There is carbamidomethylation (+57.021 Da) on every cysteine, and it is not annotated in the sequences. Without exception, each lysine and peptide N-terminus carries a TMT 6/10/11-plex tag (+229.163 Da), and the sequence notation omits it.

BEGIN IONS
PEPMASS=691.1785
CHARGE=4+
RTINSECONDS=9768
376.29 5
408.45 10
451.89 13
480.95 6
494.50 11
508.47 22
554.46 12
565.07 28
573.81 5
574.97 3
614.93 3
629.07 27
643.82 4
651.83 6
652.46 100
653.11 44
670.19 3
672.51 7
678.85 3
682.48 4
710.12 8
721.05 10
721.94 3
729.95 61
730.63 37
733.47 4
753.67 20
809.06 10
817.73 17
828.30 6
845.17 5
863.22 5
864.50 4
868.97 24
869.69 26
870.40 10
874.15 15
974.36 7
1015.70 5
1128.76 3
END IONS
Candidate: KVESIIQSDPVFNLKK
Match confidence: confident, 99%
Chemical formula: C116[13C]16H221N25[15N]4O33 | Theoretical neutral mass: 2760.6925 Da | Share of listed intensity explained: 64% | Bonds covered: 11 of 15 | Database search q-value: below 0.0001 | Protein match: Peroxisomal acyl-coenzyme A oxidase 2 (Acox2, P97562) | Position in protein: 52-67 | Taxon: Rattus norvegicus | Stretches of unproven order: K1-E3, P10-V11, N13-L14
Fragment assignments: 376.29: y1; 408.45: b3²⁺; 451.89: b4²⁺; 480.95: y4²⁺; 508.47: b5²⁺; 554.46: y5²⁺; 565.07: b6²⁺; 629.07: b7²⁺; 652.46: y7²⁺; 672.51: b8²⁺; 710.12: y8²⁺; 721.05: b9-H2O²⁺; 729.95: b9²⁺; 733.47: y2; 753.67: y9²⁺; 817.73: y10²⁺; 828.30: b11²⁺; 874.15: y11²⁺; 974.36: y13²⁺; 1015.70: b5; 1128.76: b6

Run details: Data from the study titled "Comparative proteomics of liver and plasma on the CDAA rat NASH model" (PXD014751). The origin of the sample is Rattus norvegicus. Enzymatic digestion was performed using trypsin. These are CID spectra acquired on Orbitrap Fusion Lumos. Fragment tolerance: 0.5 m/z.